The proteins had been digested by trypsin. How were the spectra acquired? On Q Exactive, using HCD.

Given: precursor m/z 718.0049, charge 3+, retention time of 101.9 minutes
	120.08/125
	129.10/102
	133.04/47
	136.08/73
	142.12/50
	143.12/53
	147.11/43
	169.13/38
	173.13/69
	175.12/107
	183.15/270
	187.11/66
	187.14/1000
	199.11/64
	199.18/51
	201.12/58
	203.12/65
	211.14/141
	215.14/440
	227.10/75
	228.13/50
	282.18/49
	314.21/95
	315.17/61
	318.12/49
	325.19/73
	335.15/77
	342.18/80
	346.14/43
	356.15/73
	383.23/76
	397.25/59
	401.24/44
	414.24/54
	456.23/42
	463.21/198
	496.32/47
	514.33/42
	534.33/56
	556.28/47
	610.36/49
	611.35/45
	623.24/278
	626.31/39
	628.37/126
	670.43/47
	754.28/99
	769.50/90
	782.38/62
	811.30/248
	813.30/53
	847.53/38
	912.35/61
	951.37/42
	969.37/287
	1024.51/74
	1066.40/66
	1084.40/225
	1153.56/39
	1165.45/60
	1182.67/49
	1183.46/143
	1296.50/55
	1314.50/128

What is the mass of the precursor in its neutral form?
That works out to 2150.993 Da: (m/z − 1.00728) × 3.

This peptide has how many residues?
A total of 20 residues.

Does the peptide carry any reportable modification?
Yes. The peptide carries the following: carbamidomethylation on C16 and carbamidomethylation on C19.

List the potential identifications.
  TIVSLNPIMVDGTGMC(+57.02)GAC(+57.02)R - 0.99

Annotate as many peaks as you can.
immonium C(cam) (133.04), int(SL-CO) (173.13), y1 (175.12), int(PI-CO) (183.15), int(VS) (187.11), a2 (187.14), int(SL) (201.12), int(PI) (211.14), b2 (215.14), int(LN) (228.13), b3 (314.21), int(SLN) (315.17), y2-NH3 (318.12), int(LNP) (325.19), y2 (335.15), int(PIM) (342.18), int(MVD) (346.14), b4-H2O (383.23), b4 (401.24), int(VSLN) (414.24), int(NPIM) (456.23), y4 (463.21), b5-H2O (496.32), b5 (514.33), int(PIMVD) (556.28), b6-H2O (610.36), y5 (623.24), b6 (628.37), y6 (754.28), y7 (811.30), y8 (912.35), y9-H2O (951.37), y9 (969.37), y10-H2O (1066.40), y10 (1084.40), y11-H2O (1165.45), y11 (1183.46), y12-H2O (1296.50), y12 (1314.50)

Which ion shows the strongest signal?
m/z: 187.14 | Ion: a2 | Description: the first 2 residues (TI), charge 1+, minus CO

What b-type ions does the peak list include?
b2, b3, b4, b5 and b6.

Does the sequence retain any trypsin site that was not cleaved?
Zero.